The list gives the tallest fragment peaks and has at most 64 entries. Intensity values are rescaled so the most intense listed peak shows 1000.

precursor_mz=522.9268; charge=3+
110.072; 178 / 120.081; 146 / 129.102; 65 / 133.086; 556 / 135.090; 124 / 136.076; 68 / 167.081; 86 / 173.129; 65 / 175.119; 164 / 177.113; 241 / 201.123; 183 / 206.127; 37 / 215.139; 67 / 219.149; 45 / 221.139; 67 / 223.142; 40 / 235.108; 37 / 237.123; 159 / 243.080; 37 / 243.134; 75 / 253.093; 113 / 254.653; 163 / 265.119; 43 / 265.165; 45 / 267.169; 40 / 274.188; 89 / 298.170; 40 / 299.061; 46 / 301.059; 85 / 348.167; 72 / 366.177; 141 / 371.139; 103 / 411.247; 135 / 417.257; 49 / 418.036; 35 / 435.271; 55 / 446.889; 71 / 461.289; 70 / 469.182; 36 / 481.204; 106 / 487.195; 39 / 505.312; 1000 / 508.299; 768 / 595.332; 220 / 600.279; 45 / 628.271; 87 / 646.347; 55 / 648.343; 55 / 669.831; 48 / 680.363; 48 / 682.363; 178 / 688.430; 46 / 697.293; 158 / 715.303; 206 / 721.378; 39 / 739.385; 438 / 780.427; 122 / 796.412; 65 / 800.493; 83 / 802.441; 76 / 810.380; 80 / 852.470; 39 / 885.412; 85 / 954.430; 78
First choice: DIHDFSLGSSPHVR (0.99)
PTMs: none
Molecular formula: C68H103N21O22
Matched intensity: 52%
Precursor neutral mass: 1565.759 Da
Residues the ladder does not order: D1-I2
Peak annotations: 110.072 = H immonium | 120.081 = F immonium | 175.119 = y1 | 201.123 = a2 | 206.127 = y3²⁺ | 235.108 = FS internal | 253.093 = HD internal | 254.653 = y4²⁺ | 274.188 = y2 | 298.170 = y5²⁺ | 348.167 = b3-H2O | 366.177 = b3 | 411.247 = y3 | 446.889 = y12³⁺ | 481.204 = b4 | 487.195 = HDFS internal | 508.299 = y4 | 595.332 = y5 | 600.279 = a5 | 628.271 = b5 | 669.831 = y12²⁺ | 682.363 = y6 | 697.293 = b6-H2O | 715.303 = b6 | 721.378 = y7-H2O | 739.385 = y7 | 810.380 = b7-H2O | 852.470 = y8 | 885.412 = b8 | 954.430 = b9-H2O

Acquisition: Organism(s): Homo sapiens. The data were collected using HCD fragmentation.